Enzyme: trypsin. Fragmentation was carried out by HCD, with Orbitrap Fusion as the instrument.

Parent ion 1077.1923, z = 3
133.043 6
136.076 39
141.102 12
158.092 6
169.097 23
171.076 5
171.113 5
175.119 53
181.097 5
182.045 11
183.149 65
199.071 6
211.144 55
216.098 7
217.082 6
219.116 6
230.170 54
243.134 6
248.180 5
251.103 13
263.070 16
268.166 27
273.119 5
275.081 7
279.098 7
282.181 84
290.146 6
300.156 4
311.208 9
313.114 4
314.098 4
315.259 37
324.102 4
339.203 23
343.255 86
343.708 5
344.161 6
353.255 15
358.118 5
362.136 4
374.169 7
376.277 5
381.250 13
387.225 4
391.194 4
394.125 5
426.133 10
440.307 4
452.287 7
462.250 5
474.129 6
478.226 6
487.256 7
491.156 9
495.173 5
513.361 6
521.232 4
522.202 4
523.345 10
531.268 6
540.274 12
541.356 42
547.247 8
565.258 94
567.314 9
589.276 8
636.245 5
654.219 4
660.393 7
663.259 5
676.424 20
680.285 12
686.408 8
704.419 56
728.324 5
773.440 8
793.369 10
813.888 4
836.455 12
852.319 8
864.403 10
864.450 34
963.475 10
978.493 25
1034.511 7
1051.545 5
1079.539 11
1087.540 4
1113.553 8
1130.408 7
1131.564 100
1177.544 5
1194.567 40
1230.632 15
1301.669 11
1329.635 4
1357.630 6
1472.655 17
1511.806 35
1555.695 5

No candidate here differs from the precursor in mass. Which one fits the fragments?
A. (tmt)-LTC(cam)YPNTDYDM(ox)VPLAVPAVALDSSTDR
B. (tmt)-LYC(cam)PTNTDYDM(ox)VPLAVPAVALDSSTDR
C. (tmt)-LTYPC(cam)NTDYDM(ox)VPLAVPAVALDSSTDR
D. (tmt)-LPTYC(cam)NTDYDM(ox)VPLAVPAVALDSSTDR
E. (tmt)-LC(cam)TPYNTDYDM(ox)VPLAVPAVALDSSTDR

Answer: D, (tmt)-LPTYC(cam)NTDYDM(ox)VPLAVPAVALDSSTDR. Per candidate, the matched b and y ions number 21 for A, 21 for B, 22 for C, 24 for D and 21 for E.

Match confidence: 99%
Assignments: {"y_11": 1131.564, "y_5": 565.258, "b_1": 343.255, "PLA internal": 282.181, "PL-CO internal": 183.149, "b_4": 704.419, "PL internal": 211.144, "intact tag": 230.170, "y_1": 175.119, "b_3": 541.356, "b_8": 1194.567, "immonium Y": 136.076, "a_1": 315.259, "y_15": 1511.806, "b_5": 864.450, "AVP internal": 268.166, "b_6": 978.493, "AVPA internal": 339.203, "PA internal": 169.097, "a_4": 676.424, "b_10": 1472.655, "DM(ox) internal": 263.070, "y_12": 1230.632, "VPLA internal": 381.250, "DY-CO internal": 251.103, "y_6": 680.285, "PA-CO internal": 141.102, "a_5": 836.455, "y_13": 1301.669, "b_7": 1079.539, "YDM(ox) internal": 426.133, "b_3-H2O": 523.345, "y_8": 864.403, "y_9": 963.475, "y_7": 793.369, "PAVALD internal": 567.314, "C(cam)NTD internal": 491.156, "b_4-H2O": 686.408, "y_11-H2O": 1113.553, "y_5-H2O": 547.247, "C(cam)N internal": 275.081, "y_10": 1034.511, "y_3-NH3": 374.169, "PAVAL internal": 452.287, "NT internal": 216.098, "DY internal": 279.098, "M(ox)VP internal": 344.161, "TD internal": 217.082, "y_1-NH3": 158.092, "a_3": 513.361, "b_9": 1357.630, "y_2": 290.146, "immonium C(cam)": 133.043, "TD-H2O internal": 199.071, "y_4": 478.226, "DYD internal": 394.125, "a_7": 1051.545, "AV internal": 171.113, "y_2-NH3": 273.119, "b_8-NH3": 1177.544, "y_6-NH3": 663.259, "b_11-CH4SO": 1555.695, "TDYD internal": 495.173, "PTYC(cam)N internal": 636.245, "YC(cam) internal": 324.102, "PTYC(cam) internal": 522.202, "b_2": 440.307, "y_3": 391.194, "ALD internal": 300.156, "a_9": 1329.635, "DM(ox)V internal": 362.136}